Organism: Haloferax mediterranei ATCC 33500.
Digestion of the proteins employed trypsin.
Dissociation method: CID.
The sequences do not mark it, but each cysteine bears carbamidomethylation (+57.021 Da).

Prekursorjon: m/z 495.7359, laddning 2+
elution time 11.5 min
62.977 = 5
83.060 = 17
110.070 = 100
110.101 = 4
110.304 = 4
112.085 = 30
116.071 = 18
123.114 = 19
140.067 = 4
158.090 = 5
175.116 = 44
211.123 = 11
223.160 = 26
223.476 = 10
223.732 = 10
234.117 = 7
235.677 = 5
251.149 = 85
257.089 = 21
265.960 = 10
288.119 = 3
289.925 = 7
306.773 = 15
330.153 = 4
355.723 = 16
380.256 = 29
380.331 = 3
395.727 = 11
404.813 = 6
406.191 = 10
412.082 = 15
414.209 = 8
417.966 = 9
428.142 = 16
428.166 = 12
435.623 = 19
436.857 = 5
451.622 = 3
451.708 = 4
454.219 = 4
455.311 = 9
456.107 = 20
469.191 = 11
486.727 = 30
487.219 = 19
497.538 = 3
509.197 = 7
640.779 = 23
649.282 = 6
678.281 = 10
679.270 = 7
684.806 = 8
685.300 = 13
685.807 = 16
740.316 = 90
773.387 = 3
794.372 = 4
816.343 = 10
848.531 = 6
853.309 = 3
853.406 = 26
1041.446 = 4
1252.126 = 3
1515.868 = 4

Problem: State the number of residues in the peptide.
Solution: A total of 8 residues.

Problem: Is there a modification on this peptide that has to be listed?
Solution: No, none.

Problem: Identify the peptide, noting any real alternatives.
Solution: HLYETGDR
Match confidence: 95%
Next best: none

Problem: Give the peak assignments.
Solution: Imm-H at 110.070 | Imm-R-17 at 112.085 | y1-17 at 158.090 | y1 at 175.116 | a2 at 223.160 | b2 at 251.149 | ETG internal at 288.119 | LYE internal at 406.191 | b3 at 414.209 | prec-18^2+ at 486.727 | prec-17^2+ at 487.219 | y6 at 740.316 | b7 at 816.343 | y7 at 853.406

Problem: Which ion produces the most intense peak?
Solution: At m/z 110.070 the ion is Imm-H, which denotes the immonium ion of histidine.

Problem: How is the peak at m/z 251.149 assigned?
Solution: m/z 251.149: b2, the first 2 residues (HL), charge 1+.

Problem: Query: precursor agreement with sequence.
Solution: Calculated m/z: 495.7356; error: +0.6 ppm.

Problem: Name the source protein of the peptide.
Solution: Malate dehydrogenase (mdhA, I3R8Y0), residues 129 to 136.